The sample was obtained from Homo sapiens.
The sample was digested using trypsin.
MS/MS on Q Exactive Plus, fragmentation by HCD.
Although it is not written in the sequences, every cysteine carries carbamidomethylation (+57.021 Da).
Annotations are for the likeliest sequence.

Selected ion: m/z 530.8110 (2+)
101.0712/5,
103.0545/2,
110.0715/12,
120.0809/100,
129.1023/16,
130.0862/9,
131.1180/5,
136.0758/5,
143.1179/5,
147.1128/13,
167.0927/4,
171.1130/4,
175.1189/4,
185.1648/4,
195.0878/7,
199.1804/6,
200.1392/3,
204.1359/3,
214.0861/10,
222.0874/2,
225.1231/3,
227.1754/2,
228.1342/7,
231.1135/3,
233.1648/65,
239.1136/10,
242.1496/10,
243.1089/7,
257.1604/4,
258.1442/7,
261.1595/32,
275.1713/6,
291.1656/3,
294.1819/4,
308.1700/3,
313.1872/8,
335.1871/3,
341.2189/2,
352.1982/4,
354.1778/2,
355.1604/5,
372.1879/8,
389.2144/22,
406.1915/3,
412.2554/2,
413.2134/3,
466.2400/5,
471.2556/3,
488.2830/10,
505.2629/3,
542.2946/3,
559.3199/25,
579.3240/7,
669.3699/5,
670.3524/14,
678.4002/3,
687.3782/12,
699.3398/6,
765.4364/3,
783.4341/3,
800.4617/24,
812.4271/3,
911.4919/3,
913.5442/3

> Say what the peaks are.
147.11 y1 +K | 275.17 y2 +Q | 389.21 y3 +N | 488.28 y4 +V | 559.32 y5 +A | 687.38 y6 +Q | 800.46 y7 +L | 913.54 y8 +L | 261.16 b2 +FL | 129.10 y1-H2O | 130.09 y1-NH3 | 257.16 y2-H2O | 258.14 y2-NH3 | 372.19 y3-NH3 | 471.26 y4-NH3 | 542.29 y5-NH3 | 670.35 y6-NH3 | 783.43 y7-NH3 | 233.16 a2 | 143.12 internal AV-CO | 171.11 internal AV | 199.18 internal LL-CO | 227.18 internal LL | 242.15 internal LQ | 243.11 internal NQ | 313.19 internal LQA | 412.26 internal LQAV | 413.21 internal QAVN | 101.07 imm Q | 120.08 imm F

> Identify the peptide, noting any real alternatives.
FLLQAVNQK
Certainty: 0.99
Other contenders: none in contention